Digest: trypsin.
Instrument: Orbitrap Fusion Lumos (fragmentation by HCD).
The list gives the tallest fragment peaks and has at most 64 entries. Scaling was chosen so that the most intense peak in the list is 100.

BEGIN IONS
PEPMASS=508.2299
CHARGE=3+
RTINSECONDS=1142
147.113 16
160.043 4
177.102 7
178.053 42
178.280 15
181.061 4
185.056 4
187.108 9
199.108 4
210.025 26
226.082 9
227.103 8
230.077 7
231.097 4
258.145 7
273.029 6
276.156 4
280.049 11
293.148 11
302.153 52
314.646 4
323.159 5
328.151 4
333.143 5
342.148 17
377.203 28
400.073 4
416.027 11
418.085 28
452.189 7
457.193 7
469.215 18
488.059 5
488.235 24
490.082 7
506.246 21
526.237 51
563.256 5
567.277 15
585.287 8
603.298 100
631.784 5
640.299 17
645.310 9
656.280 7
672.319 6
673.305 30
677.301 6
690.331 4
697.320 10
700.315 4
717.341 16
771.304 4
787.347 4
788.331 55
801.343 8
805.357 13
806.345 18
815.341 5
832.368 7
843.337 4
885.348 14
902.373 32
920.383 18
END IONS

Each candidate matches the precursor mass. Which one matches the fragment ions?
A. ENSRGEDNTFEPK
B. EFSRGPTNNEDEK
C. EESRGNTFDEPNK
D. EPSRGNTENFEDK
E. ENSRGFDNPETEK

E, peptide ENSRGFDNPETEK. Counting the matched b and y ions gives 6 for A, 3 for B, 2 for C, 3 for D and 12 for E.

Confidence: 0.99
Fragment assignments: y1 (147.11) | y2 (276.16) | y3 (377.20) | y4 (506.25) | y5 (603.30) | y5 2+ (302.15) | y6 (717.34) | y7 (832.37) | y11 2+ (640.30) | y12 2+ (697.32) | b7 (806.35) | b8 (920.38) | y2-H2O (258.15) | y4-H2O (488.24) | y5-H2O (585.29) | y5-H2O 2+ (293.15) | y6-NH3 (700.32) | y7-NH3 (815.34) | y11-NH3 2+ (631.78) | b2-H2O (226.08) | b4-H2O (469.22) | b5-H2O (526.24) | b6-H2O (673.31) | b7-H2O (788.33) | b8-H2O (902.37) | int. PE-CO (199.11) | int. PE (227.10) | int. DN (230.08) | int. ET (231.10) | int. PET (328.15) | int. PETE (457.19)